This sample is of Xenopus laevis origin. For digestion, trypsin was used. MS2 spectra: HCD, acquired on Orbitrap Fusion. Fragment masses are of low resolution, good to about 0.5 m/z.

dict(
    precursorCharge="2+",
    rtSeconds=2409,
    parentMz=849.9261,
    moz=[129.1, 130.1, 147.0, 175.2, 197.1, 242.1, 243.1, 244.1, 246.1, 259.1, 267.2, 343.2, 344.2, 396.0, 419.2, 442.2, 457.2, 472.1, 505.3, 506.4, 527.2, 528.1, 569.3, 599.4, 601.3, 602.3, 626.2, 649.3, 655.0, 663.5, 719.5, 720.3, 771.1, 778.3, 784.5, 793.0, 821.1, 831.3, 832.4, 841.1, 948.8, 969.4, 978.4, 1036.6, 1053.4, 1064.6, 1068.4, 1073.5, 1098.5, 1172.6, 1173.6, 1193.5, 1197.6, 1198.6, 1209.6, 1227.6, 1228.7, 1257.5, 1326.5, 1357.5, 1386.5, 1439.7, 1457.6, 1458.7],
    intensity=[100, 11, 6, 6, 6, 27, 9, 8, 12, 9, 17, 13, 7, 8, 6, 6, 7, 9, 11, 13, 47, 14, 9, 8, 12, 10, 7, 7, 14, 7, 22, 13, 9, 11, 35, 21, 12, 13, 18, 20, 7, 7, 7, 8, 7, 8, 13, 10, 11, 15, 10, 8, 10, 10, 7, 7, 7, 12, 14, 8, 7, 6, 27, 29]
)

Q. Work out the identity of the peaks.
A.
527.2 → y4
626.2 → y5 +V
969.4 → y8 +TEL
1098.5 → y9 +E
1227.6 → y10 +E
1457.6 → y12 +TE
242.1 → b2 +LK
343.2 → b3 +T
472.1 → b4 +E
601.3 → b5 +E
831.3 → b7 +ET
1073.5 → b9 +EL
1172.6 → b10 +V
1209.6 → y10-18
1439.7 → y12-18
784.5 → b13(2+) or y13-18(2+)
841.1 → precursor-18(2+)
528.1 → y4 M+1
1173.6 → b10 M+1
1228.7 → y10 M+1
1458.7 → y12 M+1

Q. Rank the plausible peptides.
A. LKTEEETELVHEEL
Assignment confidence: firm, 99%

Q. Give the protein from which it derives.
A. peptidylprolyl isomerase (fkbp10.L, Q9I8P8), residues 551 to 564; number of other genes with the same peptide: 1.

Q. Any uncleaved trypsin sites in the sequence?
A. No cut occurred after K2, so the count is 1.